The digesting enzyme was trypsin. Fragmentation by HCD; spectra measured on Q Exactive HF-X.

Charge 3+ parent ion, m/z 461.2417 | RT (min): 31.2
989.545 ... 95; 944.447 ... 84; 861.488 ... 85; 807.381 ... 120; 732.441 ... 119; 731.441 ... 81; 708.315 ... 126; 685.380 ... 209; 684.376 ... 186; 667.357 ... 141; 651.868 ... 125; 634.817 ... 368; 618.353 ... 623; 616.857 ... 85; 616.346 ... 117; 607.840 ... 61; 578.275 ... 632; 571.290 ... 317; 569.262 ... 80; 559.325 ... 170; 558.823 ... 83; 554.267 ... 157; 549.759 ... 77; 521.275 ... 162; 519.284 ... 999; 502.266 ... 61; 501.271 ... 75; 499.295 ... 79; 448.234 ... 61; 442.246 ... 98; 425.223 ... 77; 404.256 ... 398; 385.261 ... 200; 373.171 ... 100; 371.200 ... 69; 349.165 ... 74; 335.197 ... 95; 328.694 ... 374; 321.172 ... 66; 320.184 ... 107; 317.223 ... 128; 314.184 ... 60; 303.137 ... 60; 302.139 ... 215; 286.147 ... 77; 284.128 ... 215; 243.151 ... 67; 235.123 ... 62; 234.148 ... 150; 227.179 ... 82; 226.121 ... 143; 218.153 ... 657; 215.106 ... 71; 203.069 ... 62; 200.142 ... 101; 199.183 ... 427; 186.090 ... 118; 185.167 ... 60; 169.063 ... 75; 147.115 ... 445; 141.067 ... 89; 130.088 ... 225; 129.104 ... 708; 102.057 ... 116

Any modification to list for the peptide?
No reportable modification.

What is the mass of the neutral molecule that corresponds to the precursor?
Applying (m/z − 1.00728) × 3 yields 1380.703 Da.

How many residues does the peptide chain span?
13 amino acid residues.

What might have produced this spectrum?
ILGGPHVDEETSK, 0.99

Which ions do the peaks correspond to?
147.115: y1+ +K | 234.148: y2+ +S | 335.197: y3+ +T | 708.315: y6+ +DEE | 807.381: y7+ +V | 944.447: y8+ +H | 549.759: y10++ +GP | 578.275: y11++ +G | 634.817: y12++ +L | 227.179: b2+ +IL | 129.104: y1-H2O+ | 130.088: y1-NH3+ | 199.183: a2+ | 349.165: internal GGPH | 102.057: E immonium